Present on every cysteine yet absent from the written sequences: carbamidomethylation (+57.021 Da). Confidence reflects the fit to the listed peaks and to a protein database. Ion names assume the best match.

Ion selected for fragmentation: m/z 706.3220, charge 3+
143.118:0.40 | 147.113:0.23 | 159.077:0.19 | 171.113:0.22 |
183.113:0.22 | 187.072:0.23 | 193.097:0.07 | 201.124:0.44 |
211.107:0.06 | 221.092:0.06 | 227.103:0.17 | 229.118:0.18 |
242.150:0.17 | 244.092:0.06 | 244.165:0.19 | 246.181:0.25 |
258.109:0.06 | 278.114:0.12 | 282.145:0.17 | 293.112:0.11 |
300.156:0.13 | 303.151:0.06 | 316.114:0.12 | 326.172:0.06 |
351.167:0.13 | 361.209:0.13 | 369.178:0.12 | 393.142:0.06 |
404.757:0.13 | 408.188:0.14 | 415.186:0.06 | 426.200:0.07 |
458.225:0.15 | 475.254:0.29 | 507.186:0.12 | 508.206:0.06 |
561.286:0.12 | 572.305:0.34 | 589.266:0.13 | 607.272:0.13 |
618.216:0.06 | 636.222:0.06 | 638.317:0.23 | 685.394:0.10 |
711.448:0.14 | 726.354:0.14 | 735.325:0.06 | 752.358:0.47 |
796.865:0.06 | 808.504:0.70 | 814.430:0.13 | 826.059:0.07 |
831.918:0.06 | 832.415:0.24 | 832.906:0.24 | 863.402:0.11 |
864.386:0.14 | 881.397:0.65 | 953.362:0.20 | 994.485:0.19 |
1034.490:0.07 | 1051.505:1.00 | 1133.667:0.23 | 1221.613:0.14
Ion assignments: 147.113 [y1], 246.181 [y2], 361.209 [y3], 475.254 [y4], 638.317 [y5], 752.358 [y6], 881.397 [y7], 994.485 [y8], 1051.505 [y9], 1221.613 [y11], 229.118 [b2], 300.156 [b3], 607.272 [b6], 953.362 [b9], 458.225 [y4-NH3], 735.325 [y6-NH3], 211.107 [b2-H2O], 282.145 [b3-H2O], 369.178 [b4-H2O], 426.200 [b5-H2O], 589.266 [b6-H2O], 201.124 [a2], 143.118 [int(VA-CO)], 159.077 [int(AS)], 171.113 [int(VA)], 193.097 [int(GY-CO)], 221.092 [int(GY)], 244.092 [int(EN)], 278.114 [int(NY)], 293.112 [int(YE)], 393.142 [int(YND)], 507.186 [int(NYND)]
Candidate: EVASGYECGIGIENYNDVK
Confidence: very strong
Modified residues: only the fixed ones | Monoisotopic mass: 2115.9419 Da | Intensity explained: 59% | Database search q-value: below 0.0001 | Source protein: Translation initiation factor IF-2 (infB, Q6MMS6) | Residues: 935-953 | Species: Bdellovibrio bacteriovorus | Neutral mass: 2115.944 Da | Residues whose order the peaks leave open: E1-V2, S4-Y6, E7-C8

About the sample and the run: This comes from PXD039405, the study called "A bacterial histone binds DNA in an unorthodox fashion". Sample details: organism: Bdellovibrio bacteriovorus; material: cells; extract: whole cell extract; method: Q Exactive, HCD, 120 min gradient. Protease for the digest: trypsin. Fragmentation = HCD.